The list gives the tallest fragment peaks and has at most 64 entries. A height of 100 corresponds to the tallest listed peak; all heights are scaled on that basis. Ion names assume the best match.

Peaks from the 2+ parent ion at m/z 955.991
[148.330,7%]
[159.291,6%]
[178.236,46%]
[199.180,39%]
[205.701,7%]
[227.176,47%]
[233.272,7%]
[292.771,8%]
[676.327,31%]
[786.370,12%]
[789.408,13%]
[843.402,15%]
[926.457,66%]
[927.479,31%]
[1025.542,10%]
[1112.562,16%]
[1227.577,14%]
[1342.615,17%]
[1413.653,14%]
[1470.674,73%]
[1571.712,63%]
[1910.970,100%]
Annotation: y6 = 676.327; y7 +L = 789.408; y8 +H = 926.457; y9 +V = 1025.542; y10 +S = 1112.562; y11 +D = 1227.577; y12 +D = 1342.615; y13 +A = 1413.653; y14 +G = 1470.674; y15 +T = 1571.712; y15 2+ = 786.370; b2 +LL = 227.176; a2 = 199.180; prec = 1910.970
Peptide call: LLLTGADDSVHLMQQGGR (prob. 0.99)
PTMs: none; Elemental formula: C80H135N25O27S; Calculated monoisotopic mass: 1909.9680 Da; Share of listed intensity explained: 80%; Cleavages seen: 11 of 17; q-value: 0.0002; Protein match: ER membrane protein complex subunit 1 (LOC113496338, A0A7E5VSR4)

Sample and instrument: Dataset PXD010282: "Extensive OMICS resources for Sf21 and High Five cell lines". The study covers Spodoptera frugiperda and Trichoplusia ni. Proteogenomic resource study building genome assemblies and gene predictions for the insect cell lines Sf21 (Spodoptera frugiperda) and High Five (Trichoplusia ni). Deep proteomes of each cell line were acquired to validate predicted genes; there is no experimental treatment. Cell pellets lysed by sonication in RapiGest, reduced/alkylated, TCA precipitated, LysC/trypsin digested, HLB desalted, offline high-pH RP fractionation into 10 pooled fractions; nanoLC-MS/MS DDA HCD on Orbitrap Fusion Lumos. Proteolysis was carried out with trypsin. Multiply charged fragments may be listed at their singly charged m/z, since the data were charge-deconvoluted.